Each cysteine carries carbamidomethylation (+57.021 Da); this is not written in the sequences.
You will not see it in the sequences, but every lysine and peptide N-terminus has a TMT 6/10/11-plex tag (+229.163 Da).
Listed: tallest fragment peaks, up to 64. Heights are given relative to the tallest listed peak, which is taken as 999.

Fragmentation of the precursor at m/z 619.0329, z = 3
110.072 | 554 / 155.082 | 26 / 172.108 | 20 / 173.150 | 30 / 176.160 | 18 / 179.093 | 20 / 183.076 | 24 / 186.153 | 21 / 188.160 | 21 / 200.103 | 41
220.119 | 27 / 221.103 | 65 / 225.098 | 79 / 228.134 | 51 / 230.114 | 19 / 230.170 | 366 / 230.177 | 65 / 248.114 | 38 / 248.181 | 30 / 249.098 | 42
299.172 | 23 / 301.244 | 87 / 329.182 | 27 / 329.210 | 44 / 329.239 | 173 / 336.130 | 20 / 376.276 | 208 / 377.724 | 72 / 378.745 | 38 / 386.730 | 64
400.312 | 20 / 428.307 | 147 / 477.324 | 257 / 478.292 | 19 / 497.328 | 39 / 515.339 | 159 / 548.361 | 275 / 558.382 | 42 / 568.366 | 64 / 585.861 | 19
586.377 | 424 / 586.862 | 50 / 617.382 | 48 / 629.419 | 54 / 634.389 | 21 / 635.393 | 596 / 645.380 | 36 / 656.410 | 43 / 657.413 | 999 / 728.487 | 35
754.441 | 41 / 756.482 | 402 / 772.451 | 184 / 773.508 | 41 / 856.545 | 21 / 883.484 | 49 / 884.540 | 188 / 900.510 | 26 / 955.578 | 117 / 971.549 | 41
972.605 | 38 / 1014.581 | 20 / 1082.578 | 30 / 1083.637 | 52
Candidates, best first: {"VVSAAVQAQHSATK": "99%"}
Formula: C75[13C]8H141N21[15N]2O24
Calculated monoisotopic mass: 1854.0729 Da
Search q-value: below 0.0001
Protein match: Rab3 GTPase-activating protein non-catalytic subunit (RAB3GAP2, Q9H2M9)
Taxon: Homo sapiens
Observed mass: 1854.077 Da
Order not shown by the fragments: none
Fragment matches: b5 = 657.413 | y4 = 635.393 | Imm-H = 110.072 | b4 = 586.377 | b6 = 756.482 | cleaved tag = 230.170 | y3 = 548.361 | y2 = 477.324 | y1 = 376.276 | b7 = 884.540 | y5 = 772.451 | b1 = 329.239 | b3 = 515.339 | b2 = 428.307 | b8 = 955.578 | a1 = 301.244 | int HS = 225.098 | y5-H2O++ = 377.724 | y5++ = 386.730 | b4-H2O = 568.366 | a5 = 629.419 | b9 = 1083.637 | int VQ = 228.134 | y6-NH3 = 883.484 | y4-H2O = 617.382 | a4 = 558.382 | y5-H2O = 754.441 | int QA = 200.103 | y7 = 971.549 | b3-H2O = 497.328 | a6 = 728.487 | y8-NH3 = 1082.578 | int VSAA = 329.182 | y6 = 900.510 | int AVQ = 299.172 | a7 = 856.545 | a2 = 400.312 | int QA-CO = 172.108 | int SAA = 230.114

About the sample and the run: Material from Homo sapiens was analysed. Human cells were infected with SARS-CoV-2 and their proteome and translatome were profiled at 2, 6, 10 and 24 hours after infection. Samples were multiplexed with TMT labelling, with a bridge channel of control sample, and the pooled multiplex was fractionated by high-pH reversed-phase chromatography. The sample: run type: fraction series; material: cells; fraction: 6. enzyme=trypsin. Spectra were acquired by HCD fragmentation; the instrument was Q Exactive HF.